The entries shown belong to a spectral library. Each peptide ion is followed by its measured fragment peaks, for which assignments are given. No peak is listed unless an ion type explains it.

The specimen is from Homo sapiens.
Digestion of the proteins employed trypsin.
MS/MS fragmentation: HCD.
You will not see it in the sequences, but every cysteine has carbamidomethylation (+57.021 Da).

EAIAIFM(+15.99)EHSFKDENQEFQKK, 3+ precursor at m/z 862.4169
110.072[86] <H immonium>
120.081[257] <F immonium>
129.103[394] <y1-H2O+>
130.086[86] <y1-NH3+>
147.113[136] <y1+>
157.134[262] <int. AI-CO>
173.092[422] <a2+>
183.077[520] <b2-H2O+>
185.129[242] <int. AI>
201.088[960] <b2+>
225.099[64] <int. HS>
256.167[90] <int. AIA>
257.163[72] <int. QK>
257.197[58] <y2-H2O+>
267.110[91] <int. EH>
275.209[179] <y2+>
276.135[132] <int. FQ>
277.086[79] <int. M(+15.99)E>
296.161[999] <b3-H2O+>
314.172[421] <b3+>
332.197[40] <int. AIF>
357.214[83] <a4+>
367.198[688] <b4-H2O+>
385.209[387] <b4+>
385.257[94] <y3-H2O+>
403.268[101] <y3+>
424.155[39] <int. FM(+15.99)E>
480.284[86] <b5-H2O+>
550.336[243] <y4+>
679.375[112] <y5+>
764.373[71] <y12++>
832.907[65] <y13++>
833.405[109] <y13++ M+1>
921.482[153] <y7+>
1012.480[163] <y16-CH4SO++>
1012.982[223] <y16-CH4SO++ M+1>
1044.488[149] <y16++>
1050.526[240] <y8+>
1136.548[129] <y18++>
1147.537[62] <y9-H2O+>
1165.555[272] <y9+>
1293.643[100] <y10+>
1440.721[74] <y11+>
1527.734[132] <y12+>
Assignment confidence: 99%